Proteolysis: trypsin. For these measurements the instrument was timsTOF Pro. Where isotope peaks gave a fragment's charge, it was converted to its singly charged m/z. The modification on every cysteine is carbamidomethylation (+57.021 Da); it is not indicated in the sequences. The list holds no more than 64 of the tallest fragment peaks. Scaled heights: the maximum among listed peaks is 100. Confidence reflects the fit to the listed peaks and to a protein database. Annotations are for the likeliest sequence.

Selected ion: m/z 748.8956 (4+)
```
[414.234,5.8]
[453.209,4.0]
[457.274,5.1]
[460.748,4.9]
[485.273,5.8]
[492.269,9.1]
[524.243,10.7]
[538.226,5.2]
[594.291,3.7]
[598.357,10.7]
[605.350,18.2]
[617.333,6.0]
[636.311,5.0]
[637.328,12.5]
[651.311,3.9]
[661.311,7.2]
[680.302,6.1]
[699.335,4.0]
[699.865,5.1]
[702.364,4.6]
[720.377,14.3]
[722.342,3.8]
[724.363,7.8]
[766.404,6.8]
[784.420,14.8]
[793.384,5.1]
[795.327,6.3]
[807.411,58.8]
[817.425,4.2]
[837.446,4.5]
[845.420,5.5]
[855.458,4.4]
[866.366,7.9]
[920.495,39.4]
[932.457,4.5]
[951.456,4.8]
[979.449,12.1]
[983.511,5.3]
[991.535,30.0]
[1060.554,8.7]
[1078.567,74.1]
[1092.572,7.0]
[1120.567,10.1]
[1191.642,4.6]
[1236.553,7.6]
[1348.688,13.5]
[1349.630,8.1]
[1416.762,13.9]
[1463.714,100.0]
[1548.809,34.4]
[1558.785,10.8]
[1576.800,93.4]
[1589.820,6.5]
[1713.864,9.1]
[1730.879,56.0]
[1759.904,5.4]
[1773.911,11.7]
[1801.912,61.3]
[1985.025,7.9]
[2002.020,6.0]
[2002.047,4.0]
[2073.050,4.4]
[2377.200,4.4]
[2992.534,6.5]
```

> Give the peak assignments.
492.269 [y4+], 605.350 [y5+], 720.377 [y6+], 807.411 [y7+], 920.495 [y8+], 460.748 [y8++], 991.535 [y9+], 1078.567 [y10+], 1191.642 [y11+], 1416.762 [y14+], 1759.904 [y17+], 414.234 [b4+], 485.273 [b5+], 598.357 [b6+], 784.420 [b8+], 855.458 [b9+], 983.511 [b11+], 1120.567 [b12+], 617.333 [b13++], 1348.688 [b14+], 1463.714 [b15+], 1576.800 [b16+], 1730.879 [b18+], 1801.912 [b19+], 2002.020 [b21+], 2073.050 [b22+], 702.364 [y6-H2O+], 1060.554 [y10-H2O+], 2377.200 [y24-H2O+], 766.404 [b8-H2O+], 837.446 [b9-H2O+], 1558.785 [b16-H2O+], 1713.864 [b18-NH3+], 1985.025 [b21-NH3+], 457.274 [a5+], 1548.809 [a16+], 1773.911 [a19+], 2992.534 [p+], 453.209 [internal SDLH]

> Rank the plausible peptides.
KVADALAN[+0.9840]AAGHLDDLPGALSALSDLHAHK, 0.98